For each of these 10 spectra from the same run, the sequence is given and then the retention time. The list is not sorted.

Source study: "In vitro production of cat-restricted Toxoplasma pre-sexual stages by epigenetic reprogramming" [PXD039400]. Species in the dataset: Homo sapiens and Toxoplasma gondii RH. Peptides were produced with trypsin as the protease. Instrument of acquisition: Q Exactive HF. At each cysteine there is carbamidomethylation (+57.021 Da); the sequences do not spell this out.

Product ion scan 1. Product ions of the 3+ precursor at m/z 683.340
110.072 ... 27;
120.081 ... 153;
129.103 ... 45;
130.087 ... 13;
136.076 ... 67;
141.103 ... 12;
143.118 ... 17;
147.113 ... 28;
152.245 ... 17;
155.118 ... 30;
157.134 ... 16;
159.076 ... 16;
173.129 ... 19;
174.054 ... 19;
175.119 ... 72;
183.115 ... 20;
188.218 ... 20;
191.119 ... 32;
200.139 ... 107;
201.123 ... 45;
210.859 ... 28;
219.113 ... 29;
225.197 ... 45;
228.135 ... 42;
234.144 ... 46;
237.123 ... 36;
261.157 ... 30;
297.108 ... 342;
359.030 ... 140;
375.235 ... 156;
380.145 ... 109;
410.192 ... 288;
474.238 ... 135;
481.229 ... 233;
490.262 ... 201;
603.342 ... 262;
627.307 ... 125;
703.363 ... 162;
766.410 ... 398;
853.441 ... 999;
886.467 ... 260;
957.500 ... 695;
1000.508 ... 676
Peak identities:
| m/z | ion |
|---|---|
| 175.119 | y1 +R |
| 375.235 | y3 +SL |
| 490.262 | y4 +D |
| 603.342 | y5 +I |
| 766.410 | y6 +Y |
| 853.441 | y7 +S |
| 1000.508 | y8 +F |
| 228.135 | b2 +NI |
| 237.123 | y4-17^2 |
| 474.238 | b4-18 |
| 200.139 | a2 |
| 173.129 | int SL-28 |
| 201.123 | int SL |
| 261.157 | int LF |
| 380.145 | int TYD |
| 120.081 | F immonium |
| 136.076 | Y immonium |
Top candidate: NITYDVNDLFSYIDSLR [99%]
Retention time: 349.8 min

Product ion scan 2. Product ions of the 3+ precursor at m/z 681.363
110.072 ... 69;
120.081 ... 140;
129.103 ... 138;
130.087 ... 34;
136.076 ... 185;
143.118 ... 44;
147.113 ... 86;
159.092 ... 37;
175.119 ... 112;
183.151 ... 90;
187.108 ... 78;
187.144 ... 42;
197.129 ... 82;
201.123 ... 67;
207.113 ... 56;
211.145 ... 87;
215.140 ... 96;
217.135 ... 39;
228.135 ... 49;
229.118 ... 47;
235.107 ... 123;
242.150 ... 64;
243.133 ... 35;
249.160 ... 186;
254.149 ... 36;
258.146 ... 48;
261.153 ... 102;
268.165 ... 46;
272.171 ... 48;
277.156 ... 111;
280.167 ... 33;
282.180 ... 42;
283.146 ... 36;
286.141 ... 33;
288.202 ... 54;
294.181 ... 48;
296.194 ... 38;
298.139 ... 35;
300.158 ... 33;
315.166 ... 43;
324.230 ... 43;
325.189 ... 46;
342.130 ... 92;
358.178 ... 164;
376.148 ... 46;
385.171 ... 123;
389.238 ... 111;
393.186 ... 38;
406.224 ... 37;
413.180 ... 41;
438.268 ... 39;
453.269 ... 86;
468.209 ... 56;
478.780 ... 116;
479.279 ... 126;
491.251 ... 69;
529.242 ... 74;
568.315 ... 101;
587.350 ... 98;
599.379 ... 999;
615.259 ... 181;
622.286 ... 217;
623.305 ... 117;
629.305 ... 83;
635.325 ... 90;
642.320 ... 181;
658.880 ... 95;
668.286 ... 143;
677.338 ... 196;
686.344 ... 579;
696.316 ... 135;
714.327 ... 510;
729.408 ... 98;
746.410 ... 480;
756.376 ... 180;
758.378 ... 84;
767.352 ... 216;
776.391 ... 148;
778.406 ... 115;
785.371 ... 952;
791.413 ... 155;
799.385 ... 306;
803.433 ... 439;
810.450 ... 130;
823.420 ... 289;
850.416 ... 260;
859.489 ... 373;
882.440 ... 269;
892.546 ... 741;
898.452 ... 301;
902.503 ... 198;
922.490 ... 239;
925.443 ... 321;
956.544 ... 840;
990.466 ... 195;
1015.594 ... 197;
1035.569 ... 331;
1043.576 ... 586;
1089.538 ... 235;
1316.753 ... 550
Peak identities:
| m/z | ion |
|---|---|
| 147.113 | y1 +K |
| 389.238 | y3 +LE |
| 599.379 | y5 +PL |
| 746.410 | y6 +M[Oxidation] |
| 859.489 | y7 +L |
| 956.544 | y8 +P |
| 478.780 | y8^2 |
| 1043.576 | y9 +S |
| 729.408 | y13^2 |
| 197.129 | b2 +VP |
| 268.165 | b3 +A |
| 714.327 | b7 |
| 785.371 | b8 +A |
| 898.452 | b9 +L |
| 129.103 | y1-18 |
| 130.087 | y1-17 |
| 258.146 | y2-18 |
| 892.546 | y8-64 |
| 696.316 | b7-18 |
| 767.352 | b8-18 |
| 286.141 | int TSP |
| 324.230 | int PLL |
| 358.178 | int PLM[Oxidation] |
| 385.171 | int PATD |
| 453.269 | int PLLE |
| 568.315 | int PLM[Oxidation]PL |
| 615.259 | int PATDTE |
| 479.279 | y8^2 M+1 |
Top candidate: VPATDTEALTSPLM[Oxidation]PLLEK [99%]
Retention time: 199.6 min

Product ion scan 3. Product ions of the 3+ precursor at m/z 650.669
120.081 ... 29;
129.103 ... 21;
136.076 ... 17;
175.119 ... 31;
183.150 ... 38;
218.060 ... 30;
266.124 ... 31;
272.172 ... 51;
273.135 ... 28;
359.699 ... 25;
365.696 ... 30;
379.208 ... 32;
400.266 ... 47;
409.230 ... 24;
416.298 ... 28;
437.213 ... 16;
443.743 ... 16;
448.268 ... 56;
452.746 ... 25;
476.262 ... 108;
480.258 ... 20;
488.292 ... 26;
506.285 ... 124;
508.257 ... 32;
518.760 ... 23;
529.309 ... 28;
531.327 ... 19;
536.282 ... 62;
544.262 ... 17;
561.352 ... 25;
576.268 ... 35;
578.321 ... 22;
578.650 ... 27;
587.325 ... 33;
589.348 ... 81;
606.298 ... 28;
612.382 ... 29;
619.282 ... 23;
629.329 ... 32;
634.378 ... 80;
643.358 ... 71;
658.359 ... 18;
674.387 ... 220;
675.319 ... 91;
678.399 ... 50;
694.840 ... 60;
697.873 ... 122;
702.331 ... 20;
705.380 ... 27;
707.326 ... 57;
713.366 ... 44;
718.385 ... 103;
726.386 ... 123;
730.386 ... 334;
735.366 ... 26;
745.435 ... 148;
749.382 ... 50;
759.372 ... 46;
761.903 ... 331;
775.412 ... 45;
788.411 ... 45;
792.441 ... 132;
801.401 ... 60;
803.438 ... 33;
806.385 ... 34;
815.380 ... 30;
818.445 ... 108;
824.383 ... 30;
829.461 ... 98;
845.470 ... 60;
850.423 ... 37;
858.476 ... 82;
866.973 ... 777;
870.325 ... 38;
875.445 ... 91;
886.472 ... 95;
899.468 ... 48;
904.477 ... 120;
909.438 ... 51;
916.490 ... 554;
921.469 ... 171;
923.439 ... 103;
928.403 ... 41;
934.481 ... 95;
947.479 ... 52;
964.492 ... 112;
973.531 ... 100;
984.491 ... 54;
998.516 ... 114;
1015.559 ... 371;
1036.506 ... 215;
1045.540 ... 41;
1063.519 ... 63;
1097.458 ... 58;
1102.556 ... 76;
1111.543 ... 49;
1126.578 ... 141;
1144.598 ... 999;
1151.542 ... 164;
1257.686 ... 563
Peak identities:
| m/z | ion |
|---|---|
| 175.119 | y1 +R |
| 272.172 | y2 +P |
| 400.266 | y3 +K |
| 529.309 | y4 +E |
| 643.358 | y5 +N |
| 730.386 | y6 +S |
| 365.696 | y6^2 |
| 829.461 | y7 +V |
| 916.490 | y8 +S |
| 1015.559 | y9 +V |
| 1144.598 | y10 +E |
| 1257.686 | y11 +I |
| 697.873 | y12^2 +H |
| 726.386 | y13^2 +G |
| 761.903 | y14^2 +A |
| 818.445 | y15^2 +I |
| 866.973 | y16^2 +P |
| 578.321 | y16^3 |
| 218.060 | b2 +GC |
| 713.366 | y6-17 |
| 899.468 | y8-17 |
| 998.516 | y9-17 |
| 1126.578 | y10-18 |
| 266.124 | int AGH |
| 379.208 | int IAGH |
| 437.213 | int GHIE |
| 476.262 | int PIAGH |
| 589.348 | int PIAGHI |
| 578.650 | y16^3 M+1 |
Top candidate: GCPIAGHIEVSVSNEKPR [99%]
Retention time: 61.2 min

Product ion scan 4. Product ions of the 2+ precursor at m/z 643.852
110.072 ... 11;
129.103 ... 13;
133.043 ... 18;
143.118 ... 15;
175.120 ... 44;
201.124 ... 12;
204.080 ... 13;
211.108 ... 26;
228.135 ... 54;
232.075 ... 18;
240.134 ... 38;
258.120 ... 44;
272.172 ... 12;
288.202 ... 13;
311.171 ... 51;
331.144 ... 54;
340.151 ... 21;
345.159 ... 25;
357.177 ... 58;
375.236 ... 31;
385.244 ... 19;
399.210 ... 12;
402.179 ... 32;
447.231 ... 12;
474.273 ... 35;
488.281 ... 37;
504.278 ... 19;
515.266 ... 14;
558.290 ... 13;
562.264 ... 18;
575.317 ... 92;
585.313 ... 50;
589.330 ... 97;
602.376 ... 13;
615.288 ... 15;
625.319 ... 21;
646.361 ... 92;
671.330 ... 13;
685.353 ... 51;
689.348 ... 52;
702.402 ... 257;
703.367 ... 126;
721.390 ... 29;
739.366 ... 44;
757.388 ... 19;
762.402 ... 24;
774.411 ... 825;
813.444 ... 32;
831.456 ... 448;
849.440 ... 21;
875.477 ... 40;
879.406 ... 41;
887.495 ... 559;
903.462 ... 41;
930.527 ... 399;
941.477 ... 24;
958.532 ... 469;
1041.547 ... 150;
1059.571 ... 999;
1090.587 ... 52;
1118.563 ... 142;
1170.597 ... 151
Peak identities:
| m/z | ion |
|---|---|
| 175.120 | y1 +R |
| 488.281 | y4 +ALE |
| 589.330 | y5 +T |
| 702.402 | y6 +L |
| 831.456 | y7 +E |
| 930.527 | y8 +V |
| 1059.571 | y9 +E |
| 228.135 | b2 +VQ |
| 357.177 | b3 +E |
| 813.444 | y7-18 |
| 1041.547 | y9-18 |
| 1170.597 | y10-17 |
| 585.313 | y10-18^2 |
| 211.108 | b2-17 |
| 340.151 | b3-17 |
Top candidate: VQEVELTALER [99%]
Retention time: 94.3 min

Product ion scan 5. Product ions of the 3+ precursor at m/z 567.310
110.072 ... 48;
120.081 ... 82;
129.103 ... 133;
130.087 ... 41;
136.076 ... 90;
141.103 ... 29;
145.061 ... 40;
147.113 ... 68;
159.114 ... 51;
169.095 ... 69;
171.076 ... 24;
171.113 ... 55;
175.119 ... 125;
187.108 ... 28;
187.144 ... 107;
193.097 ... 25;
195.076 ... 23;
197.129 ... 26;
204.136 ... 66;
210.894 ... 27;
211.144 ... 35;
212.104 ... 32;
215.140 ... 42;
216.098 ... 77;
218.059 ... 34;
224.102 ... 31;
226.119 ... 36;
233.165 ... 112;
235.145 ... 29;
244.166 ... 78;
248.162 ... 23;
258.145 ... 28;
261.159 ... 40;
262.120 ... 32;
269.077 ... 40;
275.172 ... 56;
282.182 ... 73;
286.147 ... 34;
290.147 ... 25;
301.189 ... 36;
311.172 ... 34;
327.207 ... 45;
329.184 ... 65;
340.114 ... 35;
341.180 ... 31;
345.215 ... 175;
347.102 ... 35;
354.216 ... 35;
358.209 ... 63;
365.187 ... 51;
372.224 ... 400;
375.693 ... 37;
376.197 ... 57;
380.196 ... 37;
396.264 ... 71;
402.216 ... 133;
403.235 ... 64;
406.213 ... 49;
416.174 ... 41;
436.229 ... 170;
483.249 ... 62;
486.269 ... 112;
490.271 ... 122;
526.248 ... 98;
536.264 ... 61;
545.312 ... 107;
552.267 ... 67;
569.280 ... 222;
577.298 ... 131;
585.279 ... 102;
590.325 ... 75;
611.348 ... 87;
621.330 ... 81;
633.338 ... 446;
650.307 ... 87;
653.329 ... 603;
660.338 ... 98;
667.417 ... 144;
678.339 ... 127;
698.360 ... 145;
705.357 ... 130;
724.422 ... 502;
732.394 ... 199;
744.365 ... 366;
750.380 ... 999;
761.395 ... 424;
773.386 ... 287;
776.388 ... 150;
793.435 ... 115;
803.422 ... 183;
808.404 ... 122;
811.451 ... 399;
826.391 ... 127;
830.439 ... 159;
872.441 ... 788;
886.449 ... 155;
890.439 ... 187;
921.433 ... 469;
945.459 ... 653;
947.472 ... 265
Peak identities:
| m/z | ion |
|---|---|
| 147.113 | y1 +K |
| 204.136 | y2 +G |
| 275.172 | y3 +A |
| 372.224 | y4 +P |
| 486.269 | y5 +N |
| 633.338 | y6 +F |
| 761.395 | y7 +Q |
| 145.061 | b2 +SG |
| 216.098 | b3 +A |
| 329.184 | b4 +I |
| 667.417 | b7 +KPI |
| 129.103 | y1-18 |
| 130.087 | y1-17 |
| 187.108 | y2-17 |
| 258.145 | y3-17 |
| 354.216 | y4-18 |
| 744.365 | y7-17 |
| 872.441 | y8-17 |
| 311.172 | b4-18 |
| 301.189 | a4 |
| 226.119 | int PAG |
| 396.264 | int KPIG |
| 120.081 | F immonium |
Top candidate: SGAIKPIGSQQFNPAGK [99%]
Retention time: 57.7 min

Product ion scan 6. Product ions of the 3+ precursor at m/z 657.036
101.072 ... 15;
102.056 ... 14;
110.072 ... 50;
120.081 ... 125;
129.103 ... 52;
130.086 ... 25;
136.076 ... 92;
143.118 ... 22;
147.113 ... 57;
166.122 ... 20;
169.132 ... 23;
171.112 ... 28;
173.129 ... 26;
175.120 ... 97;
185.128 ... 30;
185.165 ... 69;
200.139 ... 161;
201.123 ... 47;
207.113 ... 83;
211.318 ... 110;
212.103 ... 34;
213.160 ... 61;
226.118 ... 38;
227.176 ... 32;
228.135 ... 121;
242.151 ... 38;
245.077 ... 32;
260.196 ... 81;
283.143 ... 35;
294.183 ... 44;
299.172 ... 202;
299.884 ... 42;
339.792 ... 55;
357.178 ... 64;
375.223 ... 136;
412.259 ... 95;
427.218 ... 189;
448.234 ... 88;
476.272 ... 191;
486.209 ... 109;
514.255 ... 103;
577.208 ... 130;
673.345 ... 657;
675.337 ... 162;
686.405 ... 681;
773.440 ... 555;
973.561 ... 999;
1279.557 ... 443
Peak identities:
| m/z | ion |
|---|---|
| 147.113 | y1 +K |
| 260.196 | y2 +L |
| 375.223 | y3 +D |
| 476.272 | y4 +T |
| 686.405 | y6 +PI |
| 773.440 | y7 +S |
| 973.561 | y9 +SL |
| 228.135 | b2 +NL |
| 299.172 | b3 +A |
| 412.259 | b4 +L |
| 129.103 | y1-18 |
| 130.086 | y1-17 |
| 200.139 | a2 |
| 173.129 | int SL-28 |
| 185.128 | int LA |
| 185.165 | int LV-28 |
| 201.123 | int SL |
| 213.160 | int LV |
| 242.151 | int LQ |
| 245.077 | int DE |
| 427.218 | int PITD |
| 101.072 | Q immonium |
| 102.056 | E immonium |
Top candidate: NLALVDELQSLSPITDLK [99%]
Retention time: 320.6 min

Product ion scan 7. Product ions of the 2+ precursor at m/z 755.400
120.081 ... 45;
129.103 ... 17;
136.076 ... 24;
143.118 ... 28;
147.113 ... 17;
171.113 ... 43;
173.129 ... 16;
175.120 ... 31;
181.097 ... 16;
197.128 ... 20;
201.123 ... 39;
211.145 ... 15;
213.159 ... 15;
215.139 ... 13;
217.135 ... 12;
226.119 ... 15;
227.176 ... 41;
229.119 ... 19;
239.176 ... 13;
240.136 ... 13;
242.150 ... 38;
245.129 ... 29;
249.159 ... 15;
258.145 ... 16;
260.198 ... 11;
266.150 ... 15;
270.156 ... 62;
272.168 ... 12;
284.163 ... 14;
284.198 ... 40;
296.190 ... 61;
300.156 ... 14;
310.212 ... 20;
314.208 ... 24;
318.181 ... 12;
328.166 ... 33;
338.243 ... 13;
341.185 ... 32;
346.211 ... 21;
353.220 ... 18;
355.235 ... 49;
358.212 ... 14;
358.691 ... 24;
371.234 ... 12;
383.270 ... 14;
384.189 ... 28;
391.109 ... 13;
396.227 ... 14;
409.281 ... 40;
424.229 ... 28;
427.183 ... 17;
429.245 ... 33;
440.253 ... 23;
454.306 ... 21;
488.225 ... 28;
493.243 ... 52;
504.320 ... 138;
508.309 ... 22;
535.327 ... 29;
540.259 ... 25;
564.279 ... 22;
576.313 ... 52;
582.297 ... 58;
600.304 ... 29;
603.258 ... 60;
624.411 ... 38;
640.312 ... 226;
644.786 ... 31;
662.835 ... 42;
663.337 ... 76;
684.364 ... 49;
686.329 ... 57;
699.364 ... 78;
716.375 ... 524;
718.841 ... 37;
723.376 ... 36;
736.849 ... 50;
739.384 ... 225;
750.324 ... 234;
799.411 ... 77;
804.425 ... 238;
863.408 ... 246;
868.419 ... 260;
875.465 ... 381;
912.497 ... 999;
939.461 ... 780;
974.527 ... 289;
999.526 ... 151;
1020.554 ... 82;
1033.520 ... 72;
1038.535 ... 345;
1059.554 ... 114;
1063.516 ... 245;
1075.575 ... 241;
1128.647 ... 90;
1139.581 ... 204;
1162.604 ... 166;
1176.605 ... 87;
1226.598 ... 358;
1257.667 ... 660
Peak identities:
| m/z | ion |
|---|---|
| 147.113 | y1 +K |
| 346.211 | y3 +AQ |
| 493.243 | y4 +M[Oxidation] |
| 640.312 | y5 +F |
| 739.384 | y6 +V |
| 868.419 | y7 +E |
| 939.461 | y8 +A |
| 1038.535 | y9 +V |
| 1139.581 | y10 +T |
| 1226.598 | y11 +S |
| 171.113 | b2 +GL |
| 284.198 | b3 +L |
| 371.234 | b4 +S |
| 129.103 | y1-18 |
| 258.145 | y2-17 |
| 429.245 | y4-64 |
| 576.313 | y5-64 |
| 804.425 | y7-64 |
| 875.465 | y8-64 |
| 974.527 | y9-64 |
| 1075.575 | y10-64 |
| 353.220 | b4-18 |
| 143.118 | a2 |
| 300.156 | int VAE |
| 314.208 | int LLS |
| 120.081 | F immonium |
Top candidate: GLLSTVAEVFM[Oxidation]AQK [90%]
Further peaks fit a co-eluting peptide: VAALVLDSIETQM[Oxidation]QQLPFLK (3+), giving b3 242.150, y2 260.198, b4 355.235, b5 454.306, y4 504.320, y8 1020.554
Retention time: 272.7 min

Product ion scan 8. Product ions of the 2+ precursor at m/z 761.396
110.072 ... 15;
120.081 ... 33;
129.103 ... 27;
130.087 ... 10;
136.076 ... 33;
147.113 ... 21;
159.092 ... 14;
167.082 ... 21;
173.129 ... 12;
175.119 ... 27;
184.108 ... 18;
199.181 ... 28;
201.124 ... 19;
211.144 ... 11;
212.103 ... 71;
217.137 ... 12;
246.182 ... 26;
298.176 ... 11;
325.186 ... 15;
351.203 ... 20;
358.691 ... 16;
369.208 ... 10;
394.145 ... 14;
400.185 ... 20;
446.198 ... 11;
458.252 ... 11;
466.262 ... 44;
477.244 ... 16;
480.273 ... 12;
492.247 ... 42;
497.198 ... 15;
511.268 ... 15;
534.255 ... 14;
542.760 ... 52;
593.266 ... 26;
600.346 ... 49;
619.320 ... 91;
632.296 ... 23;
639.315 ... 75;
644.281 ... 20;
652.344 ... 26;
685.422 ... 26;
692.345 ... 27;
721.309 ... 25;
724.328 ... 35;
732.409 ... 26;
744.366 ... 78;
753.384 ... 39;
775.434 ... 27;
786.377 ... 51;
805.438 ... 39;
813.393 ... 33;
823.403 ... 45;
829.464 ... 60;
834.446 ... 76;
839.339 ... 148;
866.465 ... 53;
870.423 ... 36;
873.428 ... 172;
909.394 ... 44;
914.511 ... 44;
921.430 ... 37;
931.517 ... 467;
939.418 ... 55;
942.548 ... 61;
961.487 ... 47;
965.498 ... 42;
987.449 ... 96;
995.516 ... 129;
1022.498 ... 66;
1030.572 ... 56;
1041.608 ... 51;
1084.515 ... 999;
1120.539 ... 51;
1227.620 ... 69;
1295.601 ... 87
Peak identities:
| m/z | ion |
|---|---|
| 147.113 | y1 +K |
| 246.182 | y2 +V |
| 492.247 | y4 +MD |
| 639.315 | y5 +F |
| 786.377 | y6 +F |
| 873.428 | y7 +S |
| 987.449 | y8 +N |
| 1084.515 | y9 +P |
| 542.760 | y9^2 |
| 1295.601 | y11 +PN |
| 129.103 | y1-18 |
| 130.087 | y1-17 |
| 534.255 | y9-17^2 |
| 199.181 | a2 |
| 325.186 | int IPN |
| 394.145 | int FMD |
| 593.266 | int PNSFF |
| 120.081 | F immonium |
Top candidate: LIPNPNSFFMDVK [99%]
Retention time: 216.4 min

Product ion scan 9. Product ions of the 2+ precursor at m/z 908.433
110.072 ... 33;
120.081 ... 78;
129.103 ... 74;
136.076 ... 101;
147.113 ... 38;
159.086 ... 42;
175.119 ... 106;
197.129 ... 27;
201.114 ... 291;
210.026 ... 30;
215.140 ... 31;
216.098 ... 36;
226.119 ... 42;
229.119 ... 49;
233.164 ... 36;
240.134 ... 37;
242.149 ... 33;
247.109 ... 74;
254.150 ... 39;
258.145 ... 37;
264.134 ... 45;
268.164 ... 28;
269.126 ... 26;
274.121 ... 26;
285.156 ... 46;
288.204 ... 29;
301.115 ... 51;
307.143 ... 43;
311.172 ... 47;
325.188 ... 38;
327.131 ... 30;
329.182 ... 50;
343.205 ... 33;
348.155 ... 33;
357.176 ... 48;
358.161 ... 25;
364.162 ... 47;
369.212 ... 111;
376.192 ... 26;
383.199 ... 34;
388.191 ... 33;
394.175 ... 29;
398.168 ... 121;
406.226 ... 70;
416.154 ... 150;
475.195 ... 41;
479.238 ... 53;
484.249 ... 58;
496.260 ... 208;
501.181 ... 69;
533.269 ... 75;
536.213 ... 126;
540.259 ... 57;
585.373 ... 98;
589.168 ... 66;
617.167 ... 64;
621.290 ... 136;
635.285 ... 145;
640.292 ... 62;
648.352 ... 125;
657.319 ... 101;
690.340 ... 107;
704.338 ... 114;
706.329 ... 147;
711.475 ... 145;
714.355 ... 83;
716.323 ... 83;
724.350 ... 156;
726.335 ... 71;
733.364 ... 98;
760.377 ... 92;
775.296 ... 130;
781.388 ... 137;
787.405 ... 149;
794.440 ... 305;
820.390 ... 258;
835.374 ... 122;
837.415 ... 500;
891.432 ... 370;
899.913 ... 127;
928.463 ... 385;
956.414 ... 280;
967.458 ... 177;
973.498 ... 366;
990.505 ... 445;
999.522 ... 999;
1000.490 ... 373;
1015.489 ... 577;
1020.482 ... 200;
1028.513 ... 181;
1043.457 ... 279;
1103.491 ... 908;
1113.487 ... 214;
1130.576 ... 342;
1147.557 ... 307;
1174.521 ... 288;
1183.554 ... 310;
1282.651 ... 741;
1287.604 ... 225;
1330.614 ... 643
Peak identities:
| m/z | ion |
|---|---|
| 147.113 | y1 +K |
| 307.143 | y2 +C |
| 536.213 | y4 +ND |
| 635.285 | y5 +V |
| 706.329 | y6 +A |
| 956.414 | y8 +SY |
| 1103.491 | y9 +F |
| 1174.521 | y10 +A |
| 1287.604 | y11 +L |
| 129.103 | y1-18 |
| 398.168 | b4-18 |
| 899.913 | prec-17^2 |
| 120.081 | F immonium |
| 136.076 | Y immonium |
Top candidate: AENTILAFSYAVNDCK [99%]
Retention time: 168.0 min

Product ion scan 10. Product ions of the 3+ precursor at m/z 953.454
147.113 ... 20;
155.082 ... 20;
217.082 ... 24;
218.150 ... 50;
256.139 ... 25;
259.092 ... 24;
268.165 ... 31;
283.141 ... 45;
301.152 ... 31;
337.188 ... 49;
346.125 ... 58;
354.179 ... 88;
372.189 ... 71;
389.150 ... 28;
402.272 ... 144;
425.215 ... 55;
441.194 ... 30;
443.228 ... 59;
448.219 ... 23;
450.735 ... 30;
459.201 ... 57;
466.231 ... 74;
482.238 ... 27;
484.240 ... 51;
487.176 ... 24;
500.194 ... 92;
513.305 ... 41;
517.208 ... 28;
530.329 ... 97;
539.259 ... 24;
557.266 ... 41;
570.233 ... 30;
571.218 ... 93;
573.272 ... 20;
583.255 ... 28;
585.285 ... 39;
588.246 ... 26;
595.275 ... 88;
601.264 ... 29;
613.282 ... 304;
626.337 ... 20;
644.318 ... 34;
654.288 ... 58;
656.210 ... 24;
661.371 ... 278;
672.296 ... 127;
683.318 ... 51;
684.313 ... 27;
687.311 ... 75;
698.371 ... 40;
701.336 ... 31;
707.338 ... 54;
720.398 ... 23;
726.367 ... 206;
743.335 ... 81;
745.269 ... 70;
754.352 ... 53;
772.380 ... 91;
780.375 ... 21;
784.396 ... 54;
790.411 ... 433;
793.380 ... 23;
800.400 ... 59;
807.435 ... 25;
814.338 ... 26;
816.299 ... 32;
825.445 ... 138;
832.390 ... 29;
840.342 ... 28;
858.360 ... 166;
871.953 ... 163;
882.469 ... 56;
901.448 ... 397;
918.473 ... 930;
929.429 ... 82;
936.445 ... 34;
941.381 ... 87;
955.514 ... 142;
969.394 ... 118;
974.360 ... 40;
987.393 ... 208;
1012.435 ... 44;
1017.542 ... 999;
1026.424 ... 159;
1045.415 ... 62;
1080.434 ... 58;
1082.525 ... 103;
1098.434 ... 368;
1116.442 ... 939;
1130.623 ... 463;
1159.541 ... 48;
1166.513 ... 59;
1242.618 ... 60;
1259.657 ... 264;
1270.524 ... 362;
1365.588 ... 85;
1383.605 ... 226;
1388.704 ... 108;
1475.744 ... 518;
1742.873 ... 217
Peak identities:
| m/z | ion |
|---|---|
| 147.113 | y1 +K |
| 218.150 | y2 +A |
| 402.272 | y4 +AL |
| 530.329 | y5 +Q |
| 661.371 | y6 +M |
| 790.411 | y7 +E |
| 918.473 | y8 +Q |
| 1017.542 | y9 +V |
| 1130.623 | y10 +L |
| 1259.657 | y11 +E |
| 1388.704 | y12 +E |
| 1475.744 | y13 +S |
| 871.953 | y16^2 +PGL |
| 301.152 | b4 |
| 372.189 | b5 +A |
| 443.228 | b6 +A |
| 557.266 | b8 +GG |
| 672.296 | b9 +D |
| 743.335 | b10 +A |
| 858.360 | b11 +D |
| 987.393 | b12 +E |
| 1116.442 | b13 +E |
| 1270.524 | b15 +PG |
| 1383.605 | b16 +L |
| 513.305 | y5-17 |
| 901.448 | y8-17 |
| 450.735 | y8-18^2 |
| 283.141 | b4-18 |
| 354.179 | b5-18 |
| 425.215 | b6-18 |
| 482.238 | b7-18 |
| 539.259 | b8-18 |
| 654.288 | b9-18 |
| 840.342 | b11-18 |
| 969.394 | b12-18 |
| 1098.434 | b13-18 |
| 1365.588 | b16-18 |
| 155.082 | int PG |
| 217.082 | int SE |
| 259.092 | int EE |
| 268.165 | int PGL |
| 346.125 | int SEE |
| 389.150 | int QEM |
| 484.240 | int PGLSE |
| 517.208 | int QEMQ |
| 613.282 | int PGLSEE |
Top candidate: AAASAAGGDADEEPGLSEELVQEMQALAK [99%]
Retention time: 284.4 min